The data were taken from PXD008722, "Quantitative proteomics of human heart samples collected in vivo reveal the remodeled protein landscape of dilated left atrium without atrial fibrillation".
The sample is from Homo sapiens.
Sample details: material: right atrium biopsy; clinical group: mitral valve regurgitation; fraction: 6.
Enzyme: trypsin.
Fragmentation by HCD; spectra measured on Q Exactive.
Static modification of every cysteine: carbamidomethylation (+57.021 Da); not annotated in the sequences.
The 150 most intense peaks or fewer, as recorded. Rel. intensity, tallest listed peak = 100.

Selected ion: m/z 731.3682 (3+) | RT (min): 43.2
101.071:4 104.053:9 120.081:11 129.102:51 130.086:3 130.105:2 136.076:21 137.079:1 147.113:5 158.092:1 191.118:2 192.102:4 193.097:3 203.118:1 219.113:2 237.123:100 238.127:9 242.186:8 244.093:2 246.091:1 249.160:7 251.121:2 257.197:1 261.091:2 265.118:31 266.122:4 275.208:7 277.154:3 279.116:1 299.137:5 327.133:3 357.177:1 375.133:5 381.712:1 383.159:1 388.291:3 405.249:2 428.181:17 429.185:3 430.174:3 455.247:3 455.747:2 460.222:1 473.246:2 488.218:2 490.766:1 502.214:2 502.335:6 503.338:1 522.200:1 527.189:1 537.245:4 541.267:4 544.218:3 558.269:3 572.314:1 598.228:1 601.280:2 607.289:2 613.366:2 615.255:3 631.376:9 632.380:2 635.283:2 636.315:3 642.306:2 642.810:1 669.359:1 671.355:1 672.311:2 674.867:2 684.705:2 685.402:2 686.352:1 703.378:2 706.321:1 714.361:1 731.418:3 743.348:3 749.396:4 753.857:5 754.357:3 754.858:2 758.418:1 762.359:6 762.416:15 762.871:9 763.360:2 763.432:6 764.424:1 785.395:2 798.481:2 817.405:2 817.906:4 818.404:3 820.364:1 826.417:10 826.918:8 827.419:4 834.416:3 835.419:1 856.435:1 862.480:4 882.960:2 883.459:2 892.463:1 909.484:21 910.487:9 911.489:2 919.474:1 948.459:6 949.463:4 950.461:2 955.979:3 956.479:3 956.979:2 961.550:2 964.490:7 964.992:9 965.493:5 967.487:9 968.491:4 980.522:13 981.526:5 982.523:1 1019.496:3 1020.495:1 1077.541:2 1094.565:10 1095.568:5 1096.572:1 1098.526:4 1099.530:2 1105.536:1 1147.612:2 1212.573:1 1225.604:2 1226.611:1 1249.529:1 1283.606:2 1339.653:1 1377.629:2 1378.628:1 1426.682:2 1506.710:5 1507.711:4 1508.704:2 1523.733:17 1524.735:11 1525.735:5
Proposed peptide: TYYLKPSNMNAFMENLKK
Match probability: 99%
Calculated mass: 2191.0806 Da
Error: +1.0 ppm
Protein: Protein NipSnap homolog 3B (NIPSNAP3B, Q9BS92)
Species: Homo sapiens
Measured neutral mass: 2191.083 Da
Peak annotations:
* 104.053 = imm. M
* 120.081 = imm. F
* 129.102 = y1-H2O
* 130.086 = y1-NH3
* 130.105 = y1-H2O 13C
* 136.076 = imm. Y
* 137.079 = imm. Y 13C
* 147.113 = y1
* 191.118 = internal AF-CO
* 219.113 = internal AF
* 237.123 = a2
* 238.127 = a2 13C
* 242.186 = internal LK
* 244.093 = internal EN
* 246.091 = internal NM
* 249.160 = internal YL-CO
* 251.121 = internal FM-CO
* 257.197 = y2-H2O
* 261.091 = internal ME
* 265.118 = b2
* 266.122 = b2 13C
* 275.208 = y2
* 277.154 = internal YL
* 279.116 = internal FM
* 299.137 = internal PSN
* 327.133 = internal YY
* 357.177 = internal ENL
* 375.133 = internal MEN
* 381.712 = y6++
* 388.291 = y3
* 405.249 = internal YLK
* 428.181 = b3
* 429.185 = b3 13C
* 430.174 = internal PSNM
* 455.247 = y7++
* 455.747 = y7++ 13C
* 488.218 = internal MENL
* 490.766 = y8++
* 502.335 = y4
* 503.338 = y4 13C
* 522.200 = internal FMEN
* 541.267 = b4
* 544.218 = internal PSNMN
* 613.366 = y5-H2O
* 615.255 = internal PSNMNA
* 631.376 = y5
* 632.380 = y5 13C
* 642.306 = b11++
* 642.810 = b11++ 13C
* 669.359 = b5
* 753.857 = y13-NH3++
* 754.357 = y13-NH3++ 13C
* 754.858 = y13-NH3++ 13C2
* 762.416 = y6
* 817.405 = y14-H2O++
* 817.906 = y14-NH3++
* 818.404 = y14-NH3++ 13C
* 826.417 = y14++
* 826.918 = y14++ 13C
* 827.419 = y14++ 13C2
* 882.960 = y15++
* 883.459 = y15++ 13C
* 892.463 = y7-NH3
* 909.484 = y7
* 910.487 = y7 13C
* 911.489 = y7 13C2
* 955.979 = y16-NH3++
* 956.479 = y16-NH3++ 13C
* 956.979 = y16-NH3++ 13C2
* 964.490 = y16++
* 964.992 = y16++ 13C
* 965.493 = y16++ 13C2
* 967.487 = b8
* 968.491 = b8 13C
* 980.522 = y8
* 981.526 = y8 13C
* 982.523 = y8 13C2
* 1077.541 = y9-NH3
* 1094.565 = y9
* 1095.568 = y9 13C
* 1096.572 = y9 13C2
* 1098.526 = b9
* 1099.530 = b9 13C
* 1212.573 = b10
* 1225.604 = y10
* 1226.611 = y10 13C
* 1283.606 = b11
* 1339.653 = y11
* 1426.682 = y12
* 1506.710 = y13-NH3
* 1507.711 = y13-NH3 13C
* 1508.704 = y13-NH3 13C2
* 1523.733 = y13
* 1524.735 = y13 13C
* 1525.735 = y13 13C2